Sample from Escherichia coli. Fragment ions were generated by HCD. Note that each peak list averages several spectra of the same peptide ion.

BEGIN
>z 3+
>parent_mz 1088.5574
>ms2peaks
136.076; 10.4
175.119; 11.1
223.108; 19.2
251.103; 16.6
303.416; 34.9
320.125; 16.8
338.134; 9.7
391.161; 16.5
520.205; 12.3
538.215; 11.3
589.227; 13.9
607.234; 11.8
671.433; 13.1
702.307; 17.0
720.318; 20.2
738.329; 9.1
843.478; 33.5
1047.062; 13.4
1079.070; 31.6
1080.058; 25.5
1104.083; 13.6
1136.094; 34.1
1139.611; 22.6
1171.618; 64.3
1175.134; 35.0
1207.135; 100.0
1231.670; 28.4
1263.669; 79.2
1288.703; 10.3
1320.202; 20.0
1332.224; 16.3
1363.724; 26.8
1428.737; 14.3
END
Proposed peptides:
1) SYSAESLIAANPEVIVVTSQM(+15.99)VDGDINRLR (confidence 90%)
PTMs: oxidation on M21
Bonds covered: 12 of 29
Order taken from the database: S1-Y2, A4-E5, P12-D23, G24-D25, I26-L29
Peak annotations: Y immonium at 136.076, y1 at 175.119, a2 at 223.108, b2 at 251.103, b3-H2O at 320.125, b3 at 338.134, b4-H2O at 391.161, b5-H2O at 520.205, b5 at 538.215, b6-H2O at 607.234, y5 at 671.433, b7-H2O at 720.318, b7 at 738.329, y7 at 843.478, y19-CH4SO 2+ at 1047.062, y19 2+ at 1079.070, y20-CH4SO 2+ at 1104.083, y20 2+ at 1136.094, y21-CH4SO 2+ at 1139.611, y21 2+ at 1171.618, y22-CH4SO 2+ at 1175.134, y22 2+ at 1207.135, y23-CH4SO 2+ at 1231.670, y23 2+ at 1263.669, y24 2+ at 1320.202, y25 2+ at 1363.724